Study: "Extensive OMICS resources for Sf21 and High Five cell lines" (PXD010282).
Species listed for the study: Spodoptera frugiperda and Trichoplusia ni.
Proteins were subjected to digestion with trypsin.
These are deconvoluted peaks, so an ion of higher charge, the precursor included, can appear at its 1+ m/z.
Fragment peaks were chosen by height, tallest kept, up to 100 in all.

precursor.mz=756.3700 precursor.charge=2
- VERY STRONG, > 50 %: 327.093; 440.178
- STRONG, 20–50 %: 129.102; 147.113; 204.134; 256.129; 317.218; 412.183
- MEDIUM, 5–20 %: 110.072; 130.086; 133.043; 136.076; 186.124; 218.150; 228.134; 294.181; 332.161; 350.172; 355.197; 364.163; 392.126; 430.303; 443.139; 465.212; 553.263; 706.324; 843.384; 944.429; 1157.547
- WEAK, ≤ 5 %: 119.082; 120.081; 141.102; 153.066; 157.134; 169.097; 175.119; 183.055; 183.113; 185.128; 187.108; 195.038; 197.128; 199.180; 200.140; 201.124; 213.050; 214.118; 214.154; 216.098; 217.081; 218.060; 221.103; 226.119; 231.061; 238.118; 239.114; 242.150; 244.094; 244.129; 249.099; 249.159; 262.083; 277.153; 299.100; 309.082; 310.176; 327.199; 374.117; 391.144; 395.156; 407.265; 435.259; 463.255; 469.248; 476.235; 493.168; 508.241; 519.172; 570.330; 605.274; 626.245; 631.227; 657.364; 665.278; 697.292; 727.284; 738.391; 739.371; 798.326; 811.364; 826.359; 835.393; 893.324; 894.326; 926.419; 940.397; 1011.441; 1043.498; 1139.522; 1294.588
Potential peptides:
1) (+27.99)-NLVNVTHTEEEAK [good]
PTMs: formylation on the N-terminus | Molecular formula: C63H102N18O25 | Theoretical neutral mass: 1510.7264 Da | Precursor mass error: -0.6 ppm | Bond coverage: 10 of 12 | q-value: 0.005 | Measured neutral mass: 1510.725 Da
Fragment assignments: 147.113 y(1) | 218.150 y(2) | 476.235 y(4) | 605.274 y(5) | 706.324 y(6) | 843.384 y(7) | 944.429 y(8) | 1043.498 y(9) | 1157.547 y(10) | 256.129 b(2) | 355.197 b(3) | 1294.588 b(11) | 129.102 y(1)-H2O | 130.086 y(1)-NH3 | 200.140 y(2)-H2O | 201.124 y(2)-NH3 | 826.359 y(7)-NH3 | 926.419 y(8)-H2O | 1139.522 y(10)-H2O | 238.118 b(2)-H2O | 228.134 a(2) | 327.199 a(3) | 110.072 imm. H